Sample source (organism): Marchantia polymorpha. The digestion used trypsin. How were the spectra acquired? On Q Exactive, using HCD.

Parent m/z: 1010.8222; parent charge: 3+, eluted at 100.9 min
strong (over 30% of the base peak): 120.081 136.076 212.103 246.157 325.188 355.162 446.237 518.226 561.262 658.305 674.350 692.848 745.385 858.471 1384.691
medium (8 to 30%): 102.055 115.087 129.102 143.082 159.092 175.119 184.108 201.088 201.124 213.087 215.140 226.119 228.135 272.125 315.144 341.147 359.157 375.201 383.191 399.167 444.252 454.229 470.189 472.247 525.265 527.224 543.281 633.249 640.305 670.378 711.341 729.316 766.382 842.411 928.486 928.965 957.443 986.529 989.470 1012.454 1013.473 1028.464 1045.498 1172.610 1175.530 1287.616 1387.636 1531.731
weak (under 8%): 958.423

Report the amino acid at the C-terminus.
Arginine, written R.

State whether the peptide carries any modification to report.
No, nothing to report.

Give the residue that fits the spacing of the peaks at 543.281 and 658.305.
The gap equals 115.024 and corresponds to aspartate (D), which has a residue mass of 115.027.

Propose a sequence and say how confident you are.
AAESLADPQEYPNLFPDWQLALDAEAR
Certainty: 0.99
Could also be: none

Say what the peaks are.
175.119 (y1+) | 246.157 (y2+) | 375.201 (y3+) | 446.237 (y4+) | 561.262 (y5+) | 674.350 (y6+) | 745.385 (y7+) | 858.471 (y8+) | 986.529 (y9+) | 1172.610 (y10+) | 1384.691 (y12+) | 692.848 (y12++) | 766.382 (y13++) | 143.082 (b2+) | 272.125 (b3+) | 359.157 (b4+) | 543.281 (b6+) | 658.305 (b7+) | 1012.454 (b10+) | 1175.530 (b11+) | 341.147 (b4-H2O+) | 454.229 (b5-H2O+) | 525.265 (b6-H2O+) | 115.087 (a2+) | 184.108 (PN-CO internal) | 201.088 (AE internal) | 201.124 (SL internal) | 212.103 (PN internal) | 213.087 (DP internal) | 226.119 (PQ internal) | 228.135 (NL internal) | 315.144 (WQ internal) | 325.188 (PNL internal) | 355.162 (PQE internal) | 399.167 (PDW internal) | 470.189 (DPQE internal) | 518.226 (PQEY internal) | 527.224 (PDWQ internal) | 102.055 (immonium E) | 120.081 (immonium F) | 136.076 (immonium Y) | 159.092 (immonium W)

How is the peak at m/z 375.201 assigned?
That peak, m/z 375.201, is y3+: the last 3 residues (EAR), charge 1+.

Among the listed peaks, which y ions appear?
y1, y2, y3, y4, y5, y6, y7, y8, y9, y10, y12 and y13.

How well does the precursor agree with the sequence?
Using the theoretical m/z of 1010.8208, one obtains an error of +1.3 ppm.